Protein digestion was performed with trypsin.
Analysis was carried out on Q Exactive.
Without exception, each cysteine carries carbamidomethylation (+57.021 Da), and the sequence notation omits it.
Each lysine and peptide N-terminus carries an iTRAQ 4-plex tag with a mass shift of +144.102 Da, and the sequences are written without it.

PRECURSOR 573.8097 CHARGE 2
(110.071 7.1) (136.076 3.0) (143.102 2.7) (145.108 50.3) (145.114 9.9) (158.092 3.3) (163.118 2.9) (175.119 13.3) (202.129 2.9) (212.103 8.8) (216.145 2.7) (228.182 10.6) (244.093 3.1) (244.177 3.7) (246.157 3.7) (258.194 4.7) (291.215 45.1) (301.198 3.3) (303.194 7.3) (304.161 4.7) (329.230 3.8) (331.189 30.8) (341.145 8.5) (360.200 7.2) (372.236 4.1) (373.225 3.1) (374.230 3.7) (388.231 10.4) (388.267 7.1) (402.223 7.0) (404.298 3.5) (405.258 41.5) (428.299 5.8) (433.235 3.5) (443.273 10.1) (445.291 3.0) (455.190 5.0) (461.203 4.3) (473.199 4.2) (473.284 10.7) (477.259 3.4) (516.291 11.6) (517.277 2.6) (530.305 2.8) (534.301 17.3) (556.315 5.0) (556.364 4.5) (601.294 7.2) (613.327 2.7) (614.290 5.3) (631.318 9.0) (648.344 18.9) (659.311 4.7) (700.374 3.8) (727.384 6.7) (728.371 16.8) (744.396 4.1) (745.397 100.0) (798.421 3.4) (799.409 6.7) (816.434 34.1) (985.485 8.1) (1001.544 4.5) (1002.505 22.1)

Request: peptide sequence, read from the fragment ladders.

The neutral mass is 1145.605 Da for the 2+ precursor at m/z 573.8097.

The y series goes from the C-terminus, and its starting value is water plus a proton (19.018):
y1 291.215: +272.197 = K(+144.10)
y2 405.258: +114.043 = N
y3 534.301: +129.043 = E
y4 648.344: +114.043 = N
y5 745.397: +97.053 = P
y6 816.434: +71.037 = A
The last y ion falls 330.18 short of MH+, which corresponds to W with the terminal +144.10

b series, reading in from the N-terminus, initial value a proton (1.007):
b1 331.189: +330.182 = W with the terminal +144.10
b2 402.223: +71.034 = A
b4 613.327: +211.104 = maybe N + P; order not shown
How far from the last b ion to MH+ minus water? 515.27 = an open gap

So the match is WAPNENK, and its mass works out to 1145.607 Da.

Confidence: very strong
Peaks accounted for:
291.215,y1
405.258,y2
534.301,y3
648.344,y4
745.397,y5
816.434,y6
331.189,b1
402.223,b2
613.327,b4
388.231,y2-NH3
516.291,y3-H2O
517.277,y3-NH3
631.318,y4-NH3
727.384,y5-H2O
728.371,y5-NH3
798.421,y6-H2O
799.409,y6-NH3
303.194,a1
374.230,a2
212.103,internal PN
244.093,internal NE
341.145,internal PNE
455.190,internal PNEN
145.108,whole tag